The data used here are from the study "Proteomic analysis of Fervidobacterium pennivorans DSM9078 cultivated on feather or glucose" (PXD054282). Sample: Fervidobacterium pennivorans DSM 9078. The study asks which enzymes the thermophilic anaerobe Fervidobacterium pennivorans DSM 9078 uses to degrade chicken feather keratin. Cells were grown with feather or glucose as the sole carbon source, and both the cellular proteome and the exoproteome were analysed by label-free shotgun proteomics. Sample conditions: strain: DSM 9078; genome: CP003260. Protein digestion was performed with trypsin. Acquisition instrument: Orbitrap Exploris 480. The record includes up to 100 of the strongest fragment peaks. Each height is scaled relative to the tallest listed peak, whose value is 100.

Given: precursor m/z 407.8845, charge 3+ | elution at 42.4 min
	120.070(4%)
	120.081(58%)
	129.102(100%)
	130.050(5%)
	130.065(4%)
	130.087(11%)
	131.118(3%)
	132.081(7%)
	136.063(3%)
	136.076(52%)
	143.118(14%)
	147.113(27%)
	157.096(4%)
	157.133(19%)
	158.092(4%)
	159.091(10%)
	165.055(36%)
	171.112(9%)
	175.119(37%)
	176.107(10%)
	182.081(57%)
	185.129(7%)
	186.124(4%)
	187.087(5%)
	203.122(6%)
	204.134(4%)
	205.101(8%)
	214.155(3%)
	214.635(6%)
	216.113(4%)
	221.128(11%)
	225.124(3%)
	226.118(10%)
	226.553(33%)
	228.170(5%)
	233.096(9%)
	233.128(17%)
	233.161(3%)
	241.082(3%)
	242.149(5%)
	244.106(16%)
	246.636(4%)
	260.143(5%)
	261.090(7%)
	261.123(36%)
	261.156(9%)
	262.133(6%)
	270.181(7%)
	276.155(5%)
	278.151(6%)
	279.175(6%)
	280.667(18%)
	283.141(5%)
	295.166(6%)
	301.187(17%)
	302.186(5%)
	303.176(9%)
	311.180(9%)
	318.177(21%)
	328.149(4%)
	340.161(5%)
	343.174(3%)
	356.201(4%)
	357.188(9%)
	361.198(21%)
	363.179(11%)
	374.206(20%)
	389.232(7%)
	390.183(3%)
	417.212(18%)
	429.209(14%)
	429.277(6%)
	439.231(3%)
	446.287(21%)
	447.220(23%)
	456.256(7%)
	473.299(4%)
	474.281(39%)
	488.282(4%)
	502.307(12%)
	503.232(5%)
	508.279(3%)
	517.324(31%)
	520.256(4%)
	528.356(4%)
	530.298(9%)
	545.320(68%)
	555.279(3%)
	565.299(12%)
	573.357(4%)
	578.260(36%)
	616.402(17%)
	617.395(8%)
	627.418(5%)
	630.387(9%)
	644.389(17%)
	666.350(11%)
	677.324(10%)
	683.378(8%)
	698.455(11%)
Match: RFGIAVMEGNK
Probability: 0.99
PTMs: none
Calculated mass: 1220.6336 Da
Share of listed intensity explained: 38%
Bond coverage: 8 of 10
Source protein: Glucose-1-phosphate thymidylylransferase, long form (Ferpe_1869, H9UEH5)
Location: 142-152
Taxon: Fervidobacterium pennivorans
Measured neutral mass: 1220.632 Da
Matched peaks:
mz,ion
120.081,imm F
129.102,y1-H2O
130.087,y1-NH3
147.113,y1
242.149,internal GIA
261.156,y2
318.177,y3
361.198,b3
429.209,y4-H2O
446.287,a4
447.220,y4
474.281,b4
517.324,a5
545.320,b5
578.260,y5
644.389,b6
677.324,y6